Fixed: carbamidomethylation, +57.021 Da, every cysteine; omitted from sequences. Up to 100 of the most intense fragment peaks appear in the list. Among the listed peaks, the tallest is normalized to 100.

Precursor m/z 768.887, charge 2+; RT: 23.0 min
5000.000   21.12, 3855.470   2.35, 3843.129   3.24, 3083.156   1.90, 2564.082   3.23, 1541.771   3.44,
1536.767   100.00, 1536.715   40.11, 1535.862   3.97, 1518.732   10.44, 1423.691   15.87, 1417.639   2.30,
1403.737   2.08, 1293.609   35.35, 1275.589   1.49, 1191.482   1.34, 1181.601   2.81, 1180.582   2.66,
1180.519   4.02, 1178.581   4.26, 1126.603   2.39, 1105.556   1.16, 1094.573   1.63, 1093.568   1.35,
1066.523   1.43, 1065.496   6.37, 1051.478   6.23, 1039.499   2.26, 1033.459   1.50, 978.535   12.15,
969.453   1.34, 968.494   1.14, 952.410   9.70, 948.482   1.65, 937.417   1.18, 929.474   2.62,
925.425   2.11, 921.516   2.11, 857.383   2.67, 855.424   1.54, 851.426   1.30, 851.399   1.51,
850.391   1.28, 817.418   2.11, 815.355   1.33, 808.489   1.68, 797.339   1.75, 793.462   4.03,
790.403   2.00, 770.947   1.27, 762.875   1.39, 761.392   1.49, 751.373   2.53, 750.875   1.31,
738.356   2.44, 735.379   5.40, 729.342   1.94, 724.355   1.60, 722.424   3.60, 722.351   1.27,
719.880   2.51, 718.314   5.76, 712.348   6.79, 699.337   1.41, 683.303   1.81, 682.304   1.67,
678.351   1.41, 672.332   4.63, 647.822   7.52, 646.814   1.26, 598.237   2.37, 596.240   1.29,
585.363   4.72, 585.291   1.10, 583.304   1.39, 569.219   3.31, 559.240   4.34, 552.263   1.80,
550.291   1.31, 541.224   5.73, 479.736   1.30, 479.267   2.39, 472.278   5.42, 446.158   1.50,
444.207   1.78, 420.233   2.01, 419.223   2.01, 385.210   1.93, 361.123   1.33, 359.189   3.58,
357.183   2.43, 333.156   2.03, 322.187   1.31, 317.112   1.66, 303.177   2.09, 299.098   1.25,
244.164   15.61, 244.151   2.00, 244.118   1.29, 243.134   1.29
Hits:
* IENSDGQAHIIDPK [0.99]
Modified residues: none | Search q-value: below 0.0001 | Neutral mass: 1535.759 Da
Assigned peaks: 243.13 -> b2, 244.16 -> y2, 299.10 -> internal NSD-H2O, 317.11 -> internal NSD, 322.19 -> internal AHI, 357.18 -> b3, 359.19 -> y3, 444.21 -> b4, 472.28 -> y4, 541.22 -> b5-H2O, 559.24 -> b5, 585.36 -> y5, 598.24 -> b6-H2O, 647.82 -> y12 2+, 712.35 -> y13 2+, 722.42 -> y6, 793.46 -> y7, 797.34 -> b8-H2O, 815.36 -> b8, 921.52 -> y8, 952.41 -> b9, 978.54 -> y9, 1065.50 -> b10, 1093.57 -> y10, 1094.57 -> y10 M+1, 1178.58 -> b11, 1180.58 -> y11, 1275.59 -> b12-H2O, 1293.61 -> b12, 1423.69 -> y13, 1536.77 -> parent

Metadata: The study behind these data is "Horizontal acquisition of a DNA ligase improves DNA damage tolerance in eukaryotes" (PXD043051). The biological source of the sample is Adineta vaga. Conditions of this sample: material: whole animal soluble protein extract. Proteolysis was carried out with trypsin. MS/MS acquired on timsTOF Pro.